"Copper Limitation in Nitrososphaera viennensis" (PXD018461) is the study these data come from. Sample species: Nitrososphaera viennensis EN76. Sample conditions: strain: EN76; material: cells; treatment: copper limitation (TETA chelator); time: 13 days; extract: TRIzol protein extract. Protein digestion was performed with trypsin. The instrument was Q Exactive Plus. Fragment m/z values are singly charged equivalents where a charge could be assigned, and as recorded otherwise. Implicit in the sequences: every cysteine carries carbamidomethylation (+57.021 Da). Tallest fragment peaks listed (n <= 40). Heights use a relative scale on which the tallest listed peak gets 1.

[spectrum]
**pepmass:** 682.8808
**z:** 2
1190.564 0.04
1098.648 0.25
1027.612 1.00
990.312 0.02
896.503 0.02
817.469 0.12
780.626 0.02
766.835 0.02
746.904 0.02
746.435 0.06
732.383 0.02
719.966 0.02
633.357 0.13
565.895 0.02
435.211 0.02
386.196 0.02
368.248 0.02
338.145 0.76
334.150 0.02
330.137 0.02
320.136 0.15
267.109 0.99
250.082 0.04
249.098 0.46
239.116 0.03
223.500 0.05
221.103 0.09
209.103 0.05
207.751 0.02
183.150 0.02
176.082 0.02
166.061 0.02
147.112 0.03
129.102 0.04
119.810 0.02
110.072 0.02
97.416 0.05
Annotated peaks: [(147.112, "y1+ +K"), (633.357, "y6+"), (746.435, "y7+ +L"), (817.469, "y8+ +A"), (1027.612, "y10+ +PI"), (1098.648, "y11+ +A"), (267.109, "b2+ +EH"), (338.145, "b3+ +A"), (129.102, "y1-H2O+"), (249.098, "b2-H2O+"), (320.136, "b3-H2O+"), (239.116, "a2+"), (209.103, "int(HA)"), (110.072, "immonium H")]
Best hit: EHAPIALSQTGIK, very high
Mods: none
Precursor mass error: +0.8 ppm
Explained intensity: 86%
Bonds covered: 6 of 12
Taxon: Nitrososphaera viennensis
Stretches of unproven order: E1-H2, P4-I5, S8-I12